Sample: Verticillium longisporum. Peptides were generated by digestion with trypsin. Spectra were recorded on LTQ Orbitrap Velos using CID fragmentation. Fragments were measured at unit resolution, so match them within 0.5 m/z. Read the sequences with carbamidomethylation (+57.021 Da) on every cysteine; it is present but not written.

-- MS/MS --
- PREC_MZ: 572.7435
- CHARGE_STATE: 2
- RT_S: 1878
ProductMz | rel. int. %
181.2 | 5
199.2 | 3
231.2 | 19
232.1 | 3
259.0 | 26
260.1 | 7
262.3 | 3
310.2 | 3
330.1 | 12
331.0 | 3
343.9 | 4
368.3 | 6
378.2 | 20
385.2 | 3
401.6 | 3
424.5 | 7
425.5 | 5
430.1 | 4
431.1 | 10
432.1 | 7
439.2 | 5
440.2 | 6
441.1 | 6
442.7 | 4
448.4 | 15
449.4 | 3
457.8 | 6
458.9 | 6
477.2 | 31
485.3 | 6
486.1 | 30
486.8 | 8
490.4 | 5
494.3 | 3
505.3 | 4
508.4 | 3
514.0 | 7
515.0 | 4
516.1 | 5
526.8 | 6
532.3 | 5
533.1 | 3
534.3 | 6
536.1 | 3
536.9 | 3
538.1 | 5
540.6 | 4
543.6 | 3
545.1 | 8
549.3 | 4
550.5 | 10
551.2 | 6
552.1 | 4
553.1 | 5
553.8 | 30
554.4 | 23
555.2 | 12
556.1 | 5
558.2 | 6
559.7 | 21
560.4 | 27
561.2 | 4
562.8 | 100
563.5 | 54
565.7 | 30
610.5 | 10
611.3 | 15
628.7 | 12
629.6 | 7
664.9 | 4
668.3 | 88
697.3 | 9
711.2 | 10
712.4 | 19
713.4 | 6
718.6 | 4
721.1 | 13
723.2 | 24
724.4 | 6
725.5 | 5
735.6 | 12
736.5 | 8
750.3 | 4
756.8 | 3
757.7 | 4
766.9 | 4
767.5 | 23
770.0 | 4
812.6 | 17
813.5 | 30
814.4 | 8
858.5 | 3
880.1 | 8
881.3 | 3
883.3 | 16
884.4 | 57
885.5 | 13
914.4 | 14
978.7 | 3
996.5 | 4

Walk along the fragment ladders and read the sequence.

With m/z 572.7435 and charge 2+, the precursor has a neutral mass of 1143.472 Da.

The y ladder begins at 19.018 (water plus a proton) and is read from the C-terminus:
y2 262.3: +243.3 = a gap that may be D + K/Q, or E + N, or G + W, or R + S (this step gives no order)
y? 611.3: +349.0 = a gap that may be W + Y (this step gives no order)
y? 668.3: +57.0 = G
y? 767.5: +99.2 = V
y? 914.4: +146.9 = F
From the final y ion to the whole peptide (MH+): 230.1 = a gap that may be D + D, or E + T, or M + V (this step gives no order)

b series, N-terminal end first, starting from the mass of a proton (1.007):
b2 231.2: +230.2 = a gap that may be D + D, or E + T, or M + V (this step gives no order)
b3 378.2: +147.0 = F
b4 477.2: +99.0 = V
b5 534.3: +57.1 = G
b6 697.3: +163.0 = Y
b? 883.3: +186.0 = a gap that may be W, or A + D, or E + G, or S + V (this step gives no order)
The gap from the last b ion to the whole peptide (MH+, less water) is 243.2, which corresponds to a gap that may be D + K/Q, or E + N, or G + W, or R + S (this step gives no order)

From these steps alone: [230.2 Da]FVGY[186.0 Da][243.3 Da].

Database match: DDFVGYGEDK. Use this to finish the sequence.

230.2 Da is DD, whose residues add up to 230.054.
186.0 Da is GE, whose residues add up to 186.064.
243.3 Da is DK, whose residues add up to 243.122.
The peptide's calculated mass is 1143.472 Da.

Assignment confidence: very high
Annotated peaks: y2 (262.3); y5 (611.3); y6 (668.3); y7 (767.5); y8 (914.4); b2 (231.2); b3 (378.2); b4 (477.2); b5 (534.3); b6 (697.3); b8 (883.3); y4-NH3 (431.1); y7-NH3 (750.3); p-H2O++ (563.5)